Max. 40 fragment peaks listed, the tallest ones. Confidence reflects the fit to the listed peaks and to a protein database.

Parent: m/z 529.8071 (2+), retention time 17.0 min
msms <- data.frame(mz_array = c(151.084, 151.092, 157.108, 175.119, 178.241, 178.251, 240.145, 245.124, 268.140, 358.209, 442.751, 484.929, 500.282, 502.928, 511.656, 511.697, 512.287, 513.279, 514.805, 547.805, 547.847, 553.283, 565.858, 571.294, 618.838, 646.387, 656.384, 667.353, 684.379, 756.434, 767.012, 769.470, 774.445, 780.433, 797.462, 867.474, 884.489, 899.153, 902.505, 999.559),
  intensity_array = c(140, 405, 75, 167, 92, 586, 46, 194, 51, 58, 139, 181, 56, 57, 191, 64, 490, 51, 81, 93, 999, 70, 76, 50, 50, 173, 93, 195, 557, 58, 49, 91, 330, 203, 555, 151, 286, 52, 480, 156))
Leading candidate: RQQASIISR (99%)
Formula: C43H79N17O14
Precursor error: +0.4 ppm
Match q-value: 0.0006
Protein match: Intraflagellar transport protein 81 homolog (IFT81, Q8WYA0)
Protein's organism: Homo sapiens
Order not shown by the fragments: A4-S5
Ions assigned:
b6+: 684.379
b7+: 797.462
y8+: 902.505
y7+: 774.445
b8+: 884.489
b7-NH3+: 780.433
b6-NH3+: 667.353
y2-NH3+: 245.124
y6+: 646.387
y1+: 175.119
b8-NH3+: 867.474
b8++: 442.751
a6+: 656.384
a7+: 769.470
y1-H2O+: 157.108
b5-H2O+: 553.283
y7-H2O+: 756.434
y3-NH3+: 358.209
b2-NH3+: 268.140
b5+: 571.294

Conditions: The biological source of the sample is Homo sapiens. Experimental condition: material: CD34-enriched hematopoietic progenitor cells from mobilized blood; clinical group: benign (no hematological malignancy); extract: HLA class I peptides (W6/32 immunoaffinity); method: nano-LC-MS/MS, Orbitrap Fusion Lumos, CID, positive. Sample preparation did not include digestion with a protease. The fragments were produced by CID.